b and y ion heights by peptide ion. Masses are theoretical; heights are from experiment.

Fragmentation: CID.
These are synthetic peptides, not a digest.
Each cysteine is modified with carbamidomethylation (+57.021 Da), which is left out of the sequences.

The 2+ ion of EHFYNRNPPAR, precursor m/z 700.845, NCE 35
1226.570   800 b10
961.427   1500 b7
847.385   500 b6
691.283   10000 b5
636.323   10000 y10^2+
613.789   200 b10^2+
578.270   200 b9^2+
577.241   700 b4
567.794   500 y9^2+
554.305   900 y5
440.262   2100 y4
414.177   500 b3
343.209   100 y3
267.109   300 b2

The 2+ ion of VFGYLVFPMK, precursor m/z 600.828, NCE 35
1101.580   600 y9
1054.543   800 b9
954.512   10000 y8
897.490   900 y7
826.450   2400 b7
734.427   4900 y6
679.381   5400 b6
621.343   3401 y5
580.313   3401 b5
551.294   1300 y9^2+
522.274   7002 y4
477.760   200 y8^2+
467.229   1400 b4
375.206   2600 y3
367.717   200 y6^2+
304.166   700 b3
278.153   100 y2
247.144   2000 b2

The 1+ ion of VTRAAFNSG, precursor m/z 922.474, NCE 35
847.442   10000 b8
823.406   3201 y8
760.410   8501 b7
722.358   8999 y7
646.367   4199 b6
566.257   700 y6
499.299   2600 b5
495.220   1700 y5
428.262   1600 b4
424.183   1200 y4
357.224   6602 b3
277.114   700 y3

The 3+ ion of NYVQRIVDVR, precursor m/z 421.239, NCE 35
574.333   700 y9^2+
494.764   900 b8^2+
492.801   10000 y8^2+
488.283   400 y4
443.267   2000 y7^2+
437.251   200 b7^2+
389.214   600 y3
387.716   400 b6^2+
379.238   500 y6^2+
377.182   500 b3
331.174   200 b5^2+
278.114   1500 b2
274.187   1600 y2

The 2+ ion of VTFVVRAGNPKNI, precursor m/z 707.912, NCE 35
1214.700   400 y11
1169.679   1500 b11
1067.632   500 y10
1041.584   200 b10
968.564   1300 y9
944.531   10000 b9
869.495   1200 y8
830.488   1500 b8
773.467   700 b7
702.430   300 b6
658.378   1300 y12^2+
642.357   5098 y6
607.854   2300 y11^2+
585.336   1500 y5
546.329   200 b5
534.320   500 y10^2+
521.296   400 b10^2+
472.769   500 b9^2+
471.293   3000 y4
447.260   900 b4
374.240   300 y3
357.201   100 y7^2+
348.192   400 b3
321.682   200 y6^2+
246.145   300 y2

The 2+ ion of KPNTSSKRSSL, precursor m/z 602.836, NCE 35
1076.569   1200 y10
979.517   1500 y9
865.474   2300 y8
764.426   1100 y7
743.405   500 b7
677.394   600 y6
590.362   200 y5
538.788   10000 y10^2+
537.289   2300 b10^2+
528.278   1100 b5
493.773   100 b9^2+
490.262   1600 y9^2+
462.267   300 y4
450.257   1000 b8^2+
382.717   400 y7^2+
340.198   300 b3
306.166   100 y3
226.155   600 b2

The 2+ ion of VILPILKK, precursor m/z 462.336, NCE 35
824.597   400 y7
777.560   200 b7
711.513   10000 y6
649.465   300 b6
598.429   9902 y5
536.381   100 b5
501.376   200 y4
412.802   1000 y7^2+
388.292   200 y3
356.260   3401 y6^2+
326.244   1400 b3
299.718   400 y5^2+
275.208   200 y2
213.160   5498 b2
147.113   200 y1